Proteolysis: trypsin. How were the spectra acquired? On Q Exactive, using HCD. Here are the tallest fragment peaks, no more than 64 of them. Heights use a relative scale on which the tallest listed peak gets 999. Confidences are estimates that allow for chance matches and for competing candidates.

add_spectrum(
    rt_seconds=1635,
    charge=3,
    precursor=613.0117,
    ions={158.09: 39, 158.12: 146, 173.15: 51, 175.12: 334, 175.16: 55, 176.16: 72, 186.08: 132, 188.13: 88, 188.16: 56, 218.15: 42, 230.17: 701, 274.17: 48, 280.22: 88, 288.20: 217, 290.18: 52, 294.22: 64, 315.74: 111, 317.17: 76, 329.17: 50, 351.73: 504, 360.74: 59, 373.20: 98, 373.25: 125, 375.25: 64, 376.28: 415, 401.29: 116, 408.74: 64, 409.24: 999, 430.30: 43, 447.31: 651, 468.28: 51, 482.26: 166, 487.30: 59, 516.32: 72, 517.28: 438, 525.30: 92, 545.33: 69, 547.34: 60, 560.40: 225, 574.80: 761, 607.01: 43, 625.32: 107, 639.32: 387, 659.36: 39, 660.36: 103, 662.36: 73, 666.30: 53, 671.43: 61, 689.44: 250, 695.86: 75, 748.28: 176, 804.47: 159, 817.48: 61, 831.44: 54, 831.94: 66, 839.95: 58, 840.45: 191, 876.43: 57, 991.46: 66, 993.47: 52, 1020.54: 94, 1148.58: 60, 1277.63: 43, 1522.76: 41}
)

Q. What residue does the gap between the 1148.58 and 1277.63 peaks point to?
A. Difference 129.05, in line with glutamate (E) (residue mass 129.04).

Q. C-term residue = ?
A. Lysine (K)

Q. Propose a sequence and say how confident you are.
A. [TMT6plex]-K[TMT6plex]DDTDDEIAK[TMT6plex]
Estimated confidence: 99%

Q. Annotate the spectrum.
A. 230.17 -> tag ion | 294.22 -> b(1)++ | 351.73 -> b(2)++ | 376.28 -> y(1) | 409.24 -> b(3)++ | 447.31 -> y(2) | 517.28 -> b(5)++ | 560.40 -> y(3) | 574.80 -> b(6)++ | 607.01 -> prec-H2O+++ | 639.32 -> b(7)++ | 671.43 -> y(4)-H2O | 689.44 -> y(4) | 695.86 -> b(8)++ | 804.47 -> y(5) | 817.48 -> b(3) | 1020.54 -> y(7) | 1148.58 -> b(6) | 1277.63 -> b(7)

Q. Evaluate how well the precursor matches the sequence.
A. Theoretical m/z = 613.0101, thus error = +2.6 ppm.

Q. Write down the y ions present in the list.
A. y1, y2, y3, y4, y5 and y7.

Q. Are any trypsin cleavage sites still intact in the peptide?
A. 1 skipped, after K1.

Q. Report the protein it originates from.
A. Calnexin (Canx, P35564), residues 91 to 100.